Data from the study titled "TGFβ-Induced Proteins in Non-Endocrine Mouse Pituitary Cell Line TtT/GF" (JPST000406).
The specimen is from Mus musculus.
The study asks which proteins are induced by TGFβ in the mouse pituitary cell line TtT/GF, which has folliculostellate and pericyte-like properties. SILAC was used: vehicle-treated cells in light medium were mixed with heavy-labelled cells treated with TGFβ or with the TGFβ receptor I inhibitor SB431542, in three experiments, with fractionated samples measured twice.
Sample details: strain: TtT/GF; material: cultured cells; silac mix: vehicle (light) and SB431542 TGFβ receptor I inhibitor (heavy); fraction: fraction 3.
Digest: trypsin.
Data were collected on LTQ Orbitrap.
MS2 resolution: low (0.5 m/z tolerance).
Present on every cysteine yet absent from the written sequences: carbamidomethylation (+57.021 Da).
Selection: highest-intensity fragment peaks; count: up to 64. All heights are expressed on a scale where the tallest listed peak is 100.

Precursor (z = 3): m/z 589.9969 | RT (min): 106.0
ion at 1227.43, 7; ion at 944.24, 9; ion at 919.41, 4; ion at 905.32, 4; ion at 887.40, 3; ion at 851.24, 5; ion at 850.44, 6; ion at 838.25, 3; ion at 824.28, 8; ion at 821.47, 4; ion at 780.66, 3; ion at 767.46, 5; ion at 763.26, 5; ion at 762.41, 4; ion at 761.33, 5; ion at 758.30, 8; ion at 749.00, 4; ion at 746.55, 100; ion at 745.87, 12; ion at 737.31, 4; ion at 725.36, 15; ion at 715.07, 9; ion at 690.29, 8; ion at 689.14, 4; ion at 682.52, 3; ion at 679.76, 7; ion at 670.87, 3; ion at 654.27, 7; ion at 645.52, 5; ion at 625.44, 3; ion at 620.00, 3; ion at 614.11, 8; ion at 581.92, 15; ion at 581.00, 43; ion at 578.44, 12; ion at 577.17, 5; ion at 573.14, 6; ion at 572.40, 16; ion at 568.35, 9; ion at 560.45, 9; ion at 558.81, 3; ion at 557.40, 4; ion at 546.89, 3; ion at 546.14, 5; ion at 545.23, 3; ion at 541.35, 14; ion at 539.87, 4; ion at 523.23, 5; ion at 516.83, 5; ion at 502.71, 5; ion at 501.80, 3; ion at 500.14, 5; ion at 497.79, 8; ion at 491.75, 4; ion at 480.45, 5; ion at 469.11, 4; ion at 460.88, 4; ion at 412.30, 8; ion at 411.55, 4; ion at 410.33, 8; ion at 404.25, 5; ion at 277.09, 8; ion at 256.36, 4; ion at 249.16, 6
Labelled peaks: 249.16 (a2); 277.09 (b2); 410.33 (y4); 523.23 (y5-H2O); 541.35 (y5); 568.35 (y11-H2O(2+)); 614.11 (b12(2+)); 654.27 (y6); 715.07 (b14(2+)); 725.36 (y7); 746.55 (y15(2+)); 824.28 (y8); 944.24 (b9)
Candidate sequences:
  LYPAAVDTIVAIMAEGK(+6) (99%)
Modified residues: a heavy SILAC label on K17
Molecular formula: C74[13C]6H132N18O24S
Theoretical neutral mass: 1766.9584 Da
Precursor error: +5.9 ppm
Share of listed intensity explained: 40%
Bonds covered: 7 of 16
Protein: Malignant T-cell-amplified sequence 1 (Mcts1, Q9DB27)
Species: Mus musculus
Stretches of unproven order: L1-Y2, P3-I9, E15-K17